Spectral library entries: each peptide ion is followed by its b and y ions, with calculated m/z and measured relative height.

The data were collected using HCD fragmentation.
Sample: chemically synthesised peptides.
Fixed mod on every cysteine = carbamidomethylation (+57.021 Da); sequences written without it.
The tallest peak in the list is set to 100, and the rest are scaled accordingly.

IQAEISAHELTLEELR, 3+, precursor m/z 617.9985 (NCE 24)
BEGIN PEAKS
175.119 <1.0> (y1+)
242.150 <25.0> (b2+)
288.203 <3.0> (y2+)
313.187 <4.0> (b3+)
417.246 <2.0> (y3+)
442.230 <2.0> (b4+)
490.246 <2.0> (b9++)
546.288 <3.0> (y4+)
570.306 <3.0> (y9++)
605.825 <1.0> (y10++)
649.341 <7.0> (y11++)
659.372 <2.0> (y5+)
705.883 <8.0> (y12++)
760.420 <4.0> (y6+)
770.404 <11.0> (y13++)
805.923 <100.0> (y14++)
869.952 <14.0> (y15++)
873.504 <3.0> (y7+)
1002.547 <3.0> (y8+)
1139.605 <1.0> (y9+)
END PEAKS

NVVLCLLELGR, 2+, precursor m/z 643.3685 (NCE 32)
BEGIN PEAKS
175.119 <5.0> (y1+)
214.119 <64.0> (b2+)
232.140 <8.0> (y2+)
313.187 <46.0> (b3+)
345.224 <13.0> (y3+)
426.271 <5.0> (b4+)
430.737 <3.0> (y7++)
474.267 <15.0> (y4+)
487.279 <3.0> (y8++)
586.302 <2.0> (b5+)
587.351 <23.0> (y5+)
699.386 <2.0> (b6+)
700.435 <25.0> (y6+)
860.466 <72.0> (y7+)
973.550 <100.0> (y8+)
1072.618 <99.0> (y9+)
END PEAKS

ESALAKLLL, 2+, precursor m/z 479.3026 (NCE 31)
BEGIN PEAKS
132.102 <75.8> (y1+)
217.082 <17.9> (b2+)
245.186 <17.9> (y2+)
288.119 <27.4> (b3+)
401.203 <8.4> (b4+)
486.365 <48.4> (y4+)
557.402 <100.0> (y5+)
670.486 <37.9> (y6+)
713.419 <26.3> (b7+)
741.523 <12.6> (y7+)
END PEAKS

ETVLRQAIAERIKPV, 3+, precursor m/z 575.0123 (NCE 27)
BEGIN PEAKS
215.139 <77.8> (y2+)
746.970 <22.2> (y13++)
754.949 <100.0> (b13++)
812.499 <22.2> (y7+)
END PEAKS

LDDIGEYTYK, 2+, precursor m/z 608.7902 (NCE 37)
BEGIN PEAKS
147.113 <29.0> (y1+)
229.118 <68.0> (b2+)
310.176 <59.0> (y2+)
344.145 <100.0> (b3+)
411.224 <60.0> (y3+)
574.287 <38.0> (y4+)
703.330 <8.0> (y5+)
760.351 <67.0> (y6+)
873.435 <19.0> (y7+)
988.462 <20.0> (y8+)
1103.489 <16.0> (y9+)
END PEAKS

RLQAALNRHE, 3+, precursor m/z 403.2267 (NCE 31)
BEGIN PEAKS
148.060 <40.0> (y1+)
199.629 <19.0> (b3++)
235.148 <24.0> (b4++)
270.192 <36.0> (b2+)
270.666 <4.0> (b5++)
278.135 <6.0> (y4++)
285.119 <12.0> (y2+)
334.677 <18.0> (y5++)
370.196 <10.0> (y6++)
384.230 <9.0> (b7++)
398.251 <59.0> (b3+)
441.220 <13.0> (y3+)
462.280 <30.0> (b8++)
469.288 <100.0> (b4+)
530.810 <15.0> (b9++)
540.325 <75.0> (b5+)
555.263 <98.0> (y4+)
653.409 <7.0> (b6+)
668.347 <66.0> (y5+)
739.385 <17.0> (y6+)
767.452 <4.0> (b7+)
810.422 <8.0> (y7+)
END PEAKS

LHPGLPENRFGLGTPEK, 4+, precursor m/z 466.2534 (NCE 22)
BEGIN PEAKS
147.113 <2.0> (y1+)
187.108 <3.0> (y3++)
251.150 <25.0> (b2+)
259.658 <3.0> (b5++)
308.184 <5.0> (b6++)
372.706 <2.0> (b7++)
373.208 <17.0> (y3+)
405.224 <12.0> (b4+)
406.884 <2.0> (b11+++)
448.902 <100.0> (y12+++)
474.256 <2.0> (y4+)
518.309 <44.0> (b5+)
531.277 <8.0> (y5+)
537.954 <8.0> (y15+++)
559.801 <24.0> (y10++)
609.823 <15.0> (b11++)
624.323 <20.0> (y11++)
666.365 <4.0> (b12++)
672.849 <42.0> (y12++)
694.875 <9.0> (b13++)
745.399 <1.0> (b14++)
END PEAKS

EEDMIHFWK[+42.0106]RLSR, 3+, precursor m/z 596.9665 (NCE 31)
BEGIN PEAKS
175.119 <4.0> (y1+)
259.092 <3.0> (b2+)
266.172 <1.0> (y4++)
351.224 <1.0> (y5++)
374.119 <6.0> (b3+)
444.264 <11.0> (y6++)
517.798 <42.0> (y7++)
586.328 <100.0> (y8++)
642.870 <37.0> (y9++)
708.390 <23.0> (y10++)
765.904 <55.0> (y11++)
830.425 <13.0> (y12++)
END PEAKS

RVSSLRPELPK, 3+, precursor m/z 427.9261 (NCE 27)
BEGIN PEAKS
147.113 <3.8> (y1+)
244.166 <13.5> (y2+)
350.217 <3.8> (b6++)
357.250 <1.9> (y3+)
463.264 <69.2> (b8++)
519.806 <100.0> (b9++)
568.333 <1.9> (b10++)
583.345 <1.9> (y5+)
END PEAKS

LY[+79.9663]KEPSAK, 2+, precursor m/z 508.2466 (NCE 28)
BEGIN PEAKS
147.113 <49.0> (y1+)
218.150 <20.0> (y2+)
305.182 <5.0> (y3+)
357.121 <61.0> (b2+)
402.235 <100.0> (y4+)
451.705 <98.0> (y7++)
485.216 <24.0> (b3+)
531.277 <25.0> (y5+)
614.259 <53.0> (b4+)
659.372 <88.0> (y6+)
869.380 <20.0> (b7+)
902.402 <56.0> (y7+)
END PEAKS

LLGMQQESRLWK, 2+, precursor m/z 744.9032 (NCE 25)
BEGIN PEAKS
147.113 <22.7> (y1+)
227.175 <18.2> (b2+)
284.197 <22.7> (b3+)
333.192 <27.3> (y2+)
415.237 <4.5> (b4+)
446.276 <9.1> (y3+)
522.269 <9.1> (b9++)
537.788 <9.1> (y8++)
543.296 <9.1> (b5+)
578.811 <13.6> (b10++)
602.377 <4.5> (y4+)
603.308 <13.6> (y9++)
631.819 <100.0> (y10++)
671.354 <4.5> (b6+)
671.850 <22.7> (b11++)
688.361 <36.4> (y11++)
689.409 <18.2> (y5+)
818.452 <13.6> (y6+)
946.510 <27.3> (y7+)
1043.530 <13.6> (b9+)
1074.569 <31.8> (y8+)
1156.614 <31.8> (b10+)
1262.631 <36.4> (y10+)
1342.694 <27.3> (b11+)
END PEAKS